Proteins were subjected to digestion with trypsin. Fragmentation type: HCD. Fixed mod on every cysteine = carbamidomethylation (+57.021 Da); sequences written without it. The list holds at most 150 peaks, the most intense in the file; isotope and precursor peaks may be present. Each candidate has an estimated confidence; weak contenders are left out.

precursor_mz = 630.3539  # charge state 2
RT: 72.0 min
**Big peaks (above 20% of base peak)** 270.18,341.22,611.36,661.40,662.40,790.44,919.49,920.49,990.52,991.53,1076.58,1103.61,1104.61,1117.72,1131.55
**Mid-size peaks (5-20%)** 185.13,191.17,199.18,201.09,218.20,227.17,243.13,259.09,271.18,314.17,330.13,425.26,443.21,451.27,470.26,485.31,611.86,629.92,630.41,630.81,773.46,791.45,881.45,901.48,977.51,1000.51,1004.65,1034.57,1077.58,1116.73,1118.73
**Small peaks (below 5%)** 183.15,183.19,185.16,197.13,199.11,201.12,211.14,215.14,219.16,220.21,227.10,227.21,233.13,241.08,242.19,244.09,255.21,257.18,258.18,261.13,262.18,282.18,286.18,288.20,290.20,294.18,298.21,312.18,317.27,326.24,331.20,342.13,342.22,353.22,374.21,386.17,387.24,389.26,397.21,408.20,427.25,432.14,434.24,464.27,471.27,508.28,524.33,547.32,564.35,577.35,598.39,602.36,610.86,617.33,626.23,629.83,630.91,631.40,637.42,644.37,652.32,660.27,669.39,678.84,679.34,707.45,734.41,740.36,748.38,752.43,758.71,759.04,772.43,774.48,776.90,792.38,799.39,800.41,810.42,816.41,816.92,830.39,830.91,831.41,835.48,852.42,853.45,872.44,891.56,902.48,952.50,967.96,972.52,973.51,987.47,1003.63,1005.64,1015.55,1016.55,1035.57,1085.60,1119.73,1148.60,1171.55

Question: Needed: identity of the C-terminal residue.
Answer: R (arginine).

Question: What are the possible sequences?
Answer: [+43.0058]-ILAEEPIYIR (very strong)

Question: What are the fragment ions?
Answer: 183.15 (internal PI-CO); 185.13 (internal LA); 199.11 (internal EP-CO); 201.09 (internal AE); 211.14 (internal PI); 227.10 (internal EP); 241.08 (internal EE-H2O); 242.19 (a2); 259.09 (internal EE); 270.18 (b2); 271.18 (b2 13C); 288.20 (y2); 314.17 (internal LAE); 330.13 (internal AEE); 331.20 (y5 2+); 341.22 (b3); 342.22 (b3 13C); 374.21 (internal PIY); 434.24 (y3-NH3); 443.21 (internal LAEE); 451.27 (y3); 470.26 (b4); 471.27 (b4 13C); 547.32 (y4-NH3); 564.35 (y4); 644.37 (y5-NH3); 661.40 (y5); 662.40 (y5 13C); 772.43 (y6-H2O); 790.44 (y6); 791.45 (y6 13C); 901.48 (y7-H2O); 902.48 (y7-H2O 13C); 919.49 (y7); 920.49 (y7 13C); 972.52 (y8-H2O); 990.52 (y8); 991.53 (y8 13C); 1103.61 (y9); 1104.61 (y9 13C)

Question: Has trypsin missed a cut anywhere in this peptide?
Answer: None present.

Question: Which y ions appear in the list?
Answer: y2, y3, y4, y5, y6, y7, y8 and y9.